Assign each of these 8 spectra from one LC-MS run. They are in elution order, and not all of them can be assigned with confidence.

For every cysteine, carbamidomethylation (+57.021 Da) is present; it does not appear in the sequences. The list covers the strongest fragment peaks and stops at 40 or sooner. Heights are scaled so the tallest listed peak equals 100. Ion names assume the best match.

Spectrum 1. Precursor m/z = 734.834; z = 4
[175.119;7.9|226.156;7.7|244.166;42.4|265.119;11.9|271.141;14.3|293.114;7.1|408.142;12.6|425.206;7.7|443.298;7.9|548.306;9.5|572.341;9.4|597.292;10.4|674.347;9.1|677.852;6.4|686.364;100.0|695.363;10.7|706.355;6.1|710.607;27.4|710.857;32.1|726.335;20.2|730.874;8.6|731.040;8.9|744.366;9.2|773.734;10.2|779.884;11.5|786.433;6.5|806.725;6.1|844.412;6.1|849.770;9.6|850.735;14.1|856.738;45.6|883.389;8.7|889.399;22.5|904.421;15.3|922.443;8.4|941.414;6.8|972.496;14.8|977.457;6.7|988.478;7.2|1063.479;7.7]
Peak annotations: y2 = 244.17, y4 = 443.30, y5 = 572.34, y7 = 786.43, y9 = 972.50, y13++ = 744.37, y14++ = 779.88, y24+++ = 889.40, b3 = 271.14, y2-H2O = 226.16, PPTE internal = 425.21, PPTETA internal = 597.29
Candidates, best first:
1) AAQPPTETAES[Phospho]SQAEEEKDAVDEAKPK (confidence 0.25)
2) AAQPPTET[Phospho]AESSQAEEEKDAVDEAKPK (confidence 0.20)
3) AAQPPT[Phospho]ETAESSQAEEEKDAVDEAKPK (confidence 0.20)
4) AAQPPTETAESS[Phospho]QAEEEKDAVDEAKPK (confidence 0.20)
Too few site-determining ions to place the modification firmly.

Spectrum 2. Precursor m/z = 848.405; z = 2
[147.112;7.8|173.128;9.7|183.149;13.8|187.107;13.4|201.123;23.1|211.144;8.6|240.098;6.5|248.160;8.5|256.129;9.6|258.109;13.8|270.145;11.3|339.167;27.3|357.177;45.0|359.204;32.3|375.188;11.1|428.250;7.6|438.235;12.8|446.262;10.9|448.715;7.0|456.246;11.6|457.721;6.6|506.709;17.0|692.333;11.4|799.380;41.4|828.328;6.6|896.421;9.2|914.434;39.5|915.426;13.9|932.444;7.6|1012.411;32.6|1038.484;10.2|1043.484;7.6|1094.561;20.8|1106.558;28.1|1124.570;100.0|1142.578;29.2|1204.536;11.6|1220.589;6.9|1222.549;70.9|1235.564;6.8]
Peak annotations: y3 = 359.20, y8 = 828.33, y10 = 1012.41, y10++ = 506.71, y12 = 1222.55, b2 = 201.12, b4 = 375.19, y10-H3PO4 = 914.43, y10-H3PO4++ = 457.72, y12-H3PO4 = 1124.57, y12-H2O = 1204.54, b3-H2O = 270.15, b4-H2O = 357.18, b5-H2O = 456.25, a2 = 173.13, PL-CO internal = 183.15, SV internal = 187.11, PL internal = 211.14
Candidates, best first:
1) VTSSVPLPSGGTSS[Phospho]PSR (confidence 0.70)
2) VTSSVPLPSGGTS[Phospho]SPSR (confidence 0.10)
3) VTSSVPLPSGGT[Phospho]SSPSR (confidence 0.05)
Too few site-determining ions to place the modification firmly.

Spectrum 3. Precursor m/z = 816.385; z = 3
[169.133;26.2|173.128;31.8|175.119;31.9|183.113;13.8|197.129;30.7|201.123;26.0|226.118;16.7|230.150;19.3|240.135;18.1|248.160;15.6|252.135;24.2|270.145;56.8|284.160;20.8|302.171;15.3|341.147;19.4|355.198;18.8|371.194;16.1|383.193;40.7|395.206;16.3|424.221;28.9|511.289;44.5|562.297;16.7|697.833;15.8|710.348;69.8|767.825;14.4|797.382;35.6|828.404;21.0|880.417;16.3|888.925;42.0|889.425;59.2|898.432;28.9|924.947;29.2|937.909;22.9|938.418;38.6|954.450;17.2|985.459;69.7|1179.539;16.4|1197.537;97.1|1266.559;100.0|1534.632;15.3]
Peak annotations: y1 = 175.12, y6 = 710.35, y7 = 797.38, y8 = 898.43, y9 = 985.46, y11 = 1197.54, y17++ = 937.91, b2 = 201.12, y8-H2O = 880.42, y12-H3PO4 = 1266.56, y13-H3PO4++ = 697.83, y17-H3PO4++ = 888.93, b2-H2O = 183.11, b3-H2O = 270.15, a2 = 173.13, PV-CO internal = 169.13, PV internal = 197.13, SLT-H2O internal = 284.16, SLT internal = 302.17, PVGE internal = 383.19, PVGEK internal = 511.29, y17-H3PO4++ 13C = 889.43, y17++ 13C = 938.42
Candidates, best first:
1) LSSLTAPVGEKS[Phospho]PDSTSPSYSTR (confidence 0.90)

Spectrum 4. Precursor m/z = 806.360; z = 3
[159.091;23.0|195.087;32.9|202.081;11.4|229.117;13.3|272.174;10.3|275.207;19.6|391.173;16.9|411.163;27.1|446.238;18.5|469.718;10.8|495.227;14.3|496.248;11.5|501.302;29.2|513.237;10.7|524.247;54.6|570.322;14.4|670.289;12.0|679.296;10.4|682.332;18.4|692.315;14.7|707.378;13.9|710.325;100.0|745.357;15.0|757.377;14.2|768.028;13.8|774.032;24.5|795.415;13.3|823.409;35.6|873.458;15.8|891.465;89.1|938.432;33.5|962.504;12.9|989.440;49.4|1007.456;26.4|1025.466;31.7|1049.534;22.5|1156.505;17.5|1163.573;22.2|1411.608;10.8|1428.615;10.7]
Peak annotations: y2 = 275.21, y4 = 501.30, y8 = 989.44, y8++ = 495.23, b2 = 195.09, b4 = 411.16, b5 = 524.25, b6 = 710.33, b7 = 823.41, b8 = 938.43, b8++ = 469.72, b9 = 1025.47, b9++ = 513.24, b10 = 1156.51, b12++ = 679.30, b13 = 1428.62, y5-H3PO4 = 570.32, y6-H3PO4 = 707.38, y8-H3PO4 = 891.47, y8-H3PO4++ = 446.24, y9-H3PO4 = 962.50, y10-H3PO4 = 1049.53, y11-H3PO4 = 1163.57, b6-H2O = 692.32, b9-H2O = 1007.46, b12-H2O++ = 670.29, a5 = 496.25, a6 = 682.33, a7 = 795.42, NS internal = 202.08, DL internal = 229.12, Imm-W = 159.09
Candidates, best first:
1) HGTDLWIDSMNSAPSHS[Phospho]PEKK (confidence 0.99)

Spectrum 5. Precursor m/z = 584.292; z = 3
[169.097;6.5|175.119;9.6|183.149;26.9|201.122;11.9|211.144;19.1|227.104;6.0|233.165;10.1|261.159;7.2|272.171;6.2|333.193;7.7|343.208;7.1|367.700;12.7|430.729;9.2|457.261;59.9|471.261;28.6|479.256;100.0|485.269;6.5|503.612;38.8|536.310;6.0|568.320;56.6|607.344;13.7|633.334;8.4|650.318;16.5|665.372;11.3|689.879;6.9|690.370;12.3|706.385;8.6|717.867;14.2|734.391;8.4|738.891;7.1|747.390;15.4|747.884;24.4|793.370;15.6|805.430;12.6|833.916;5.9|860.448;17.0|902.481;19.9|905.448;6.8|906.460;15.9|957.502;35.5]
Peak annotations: y1 = 175.12, y2 = 272.17, y3 = 343.21, y5 = 568.32, y6 = 665.37, y6++ = 333.19, y7-H3PO4 = 734.39, y7-H3PO4++ = 367.70, y8-H3PO4 = 805.43, y9-H3PO4 = 902.48, y14-H3PO4++ = 706.39, PPLLD internal = 536.31, PPLLDA internal = 607.34
Candidates, best first:
1) GSPPLLDAPAS[Phospho]PPQAPR (confidence 0.99)

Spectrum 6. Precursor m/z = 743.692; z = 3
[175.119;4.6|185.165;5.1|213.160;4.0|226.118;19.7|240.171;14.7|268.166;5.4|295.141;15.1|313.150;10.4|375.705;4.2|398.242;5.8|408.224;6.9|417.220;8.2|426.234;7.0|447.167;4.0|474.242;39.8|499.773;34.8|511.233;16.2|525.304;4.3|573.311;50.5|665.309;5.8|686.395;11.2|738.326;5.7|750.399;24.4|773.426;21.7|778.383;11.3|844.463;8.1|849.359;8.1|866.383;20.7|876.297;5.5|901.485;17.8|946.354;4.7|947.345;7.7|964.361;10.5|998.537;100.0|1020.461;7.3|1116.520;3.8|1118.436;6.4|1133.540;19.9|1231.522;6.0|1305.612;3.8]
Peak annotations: y1 = 175.12, y5 = 417.22, y6 = 474.24, y7 = 573.31, y8 = 686.40, y9 = 773.43, y10 = 844.46, y11 = 901.49, y12 = 998.54, y12++ = 499.77, b10 = 964.36, b12 = 1118.44, b13 = 1231.52, b8-H3PO4 = 738.33, b9-NH3 = 876.30, b10-H3PO4 = 866.38, b10-H2O = 946.35, b12-H3PO4 = 1020.46, b13-H3PO4 = 1133.54, IV-CO internal = 185.17, IV internal = 213.16, GAP internal = 226.12, PGI internal = 268.17, PGAS internal = 313.15, PGASI internal = 426.23, PPGMGA internal = 511.23, PGASIV internal = 525.30
Candidates, best first:
1) QSGT[Phospho]PPGMGAPGIPGASIVGGAGGR (confidence 0.80)
2) QS[Phospho]GTPPGMGAPGIPGASIVGGAGGR (confidence 0.15)
Too few site-determining ions to place the modification firmly.

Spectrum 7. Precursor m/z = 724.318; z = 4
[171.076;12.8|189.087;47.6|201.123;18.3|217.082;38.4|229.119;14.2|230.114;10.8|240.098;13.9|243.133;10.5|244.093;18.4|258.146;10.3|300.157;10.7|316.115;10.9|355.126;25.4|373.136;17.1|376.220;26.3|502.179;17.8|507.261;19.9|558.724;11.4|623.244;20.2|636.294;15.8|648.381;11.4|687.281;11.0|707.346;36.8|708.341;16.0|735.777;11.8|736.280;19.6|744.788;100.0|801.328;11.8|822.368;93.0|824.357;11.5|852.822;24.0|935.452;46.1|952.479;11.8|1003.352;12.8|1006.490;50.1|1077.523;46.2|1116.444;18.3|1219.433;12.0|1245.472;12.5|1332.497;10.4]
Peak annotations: y3 = 376.22, y4 = 507.26, y5 = 636.29, y6 = 707.35, y7 = 822.37, y8 = 935.45, y9 = 1006.49, y10 = 1077.52, b2 = 217.08, b12 = 1219.43, b13 = 1332.50, b16++ = 852.82, y2-NH3 = 258.15, y13-H2O++ = 708.34, a2 = 189.09, DL-CO internal = 201.12, DL internal = 229.12, TQ internal = 230.11, IE internal = 243.13, QD internal = 244.09, DLA internal = 300.16, DAE internal = 316.12, EQD-H2O internal = 355.13, EQD internal = 373.14
Candidates, best first:
1) SEPSS[Phospho]PDHGSSAIEQDLAALDAEMTQK (confidence 0.55)
2) SEPSSPDHGS[Phospho]SAIEQDLAALDAEMTQK (confidence 0.15)
3) SEPS[Phospho]SPDHGSSAIEQDLAALDAEMTQK (confidence 0.10)
4) SEPSSPDHGSS[Phospho]AIEQDLAALDAEMTQK (confidence 0.10)
Too few site-determining ions to place the modification firmly.

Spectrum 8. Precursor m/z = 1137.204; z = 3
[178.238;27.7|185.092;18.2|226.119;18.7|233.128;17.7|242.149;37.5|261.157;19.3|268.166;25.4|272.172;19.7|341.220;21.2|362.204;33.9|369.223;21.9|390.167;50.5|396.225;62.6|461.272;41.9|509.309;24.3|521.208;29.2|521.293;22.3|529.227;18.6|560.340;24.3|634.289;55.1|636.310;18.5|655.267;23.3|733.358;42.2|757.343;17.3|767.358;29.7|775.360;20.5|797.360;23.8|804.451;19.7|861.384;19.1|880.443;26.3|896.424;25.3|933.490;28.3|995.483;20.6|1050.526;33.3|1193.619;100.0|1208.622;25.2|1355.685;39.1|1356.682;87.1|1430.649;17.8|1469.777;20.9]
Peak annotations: y2 = 261.16, y3 = 362.20, y4 = 461.27, y5 = 560.34, y7 = 804.45, y8 = 933.49, y10 = 1193.62, y11 = 1356.68, y12 = 1469.78, b2 = 242.15, b7-H3PO4 = 775.36, PGL internal = 268.17, PYE internal = 390.17, PGLQ internal = 396.23, PGLQI internal = 509.31, PYEM internal = 521.21, PSGSEA internal = 529.23, PYEML internal = 634.29, PYEMLV internal = 733.36
Candidates, best first:
1) LQSTEFS[Phospho]PSGSEAGSPGLQIYPYEMLVVTNK (confidence 0.45)
2) LQSTEFSPSGSEAGS[Phospho]PGLQIYPYEMLVVTNK (confidence 0.20)
3) LQS[Phospho]TEFSPSGSEAGSPGLQIYPYEMLVVTNK (confidence 0.10)
4) LQST[Phospho]EFSPSGSEAGSPGLQIYPYEMLVVTNK (confidence 0.05)
5) something else (confidence 0.20)
Too few site-determining ions to place the modification firmly.

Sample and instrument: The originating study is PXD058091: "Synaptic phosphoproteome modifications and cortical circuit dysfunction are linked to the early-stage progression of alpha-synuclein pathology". Origin (species): Mus musculus. Mice were injected in the cortex or striatum with mouse alpha-synuclein preformed fibrils (PFFs) or monomeric alpha-synuclein as control to model early synucleinopathy. Phosphoproteomics of sensorimotor cortex homogenates 3 months post-injection compares PFF- versus monomer-injected animals for each injection site. Sample conditions: strain: C57; material: sensorimotor cortex homogenate; treatment: monomeric alpha-synuclein (control); time: 3 months post-injection; extract: phosphopeptide enrichment (PolyMAC). enzyme=trypsin. Run on Orbitrap Fusion Lumos, fragmented with HCD.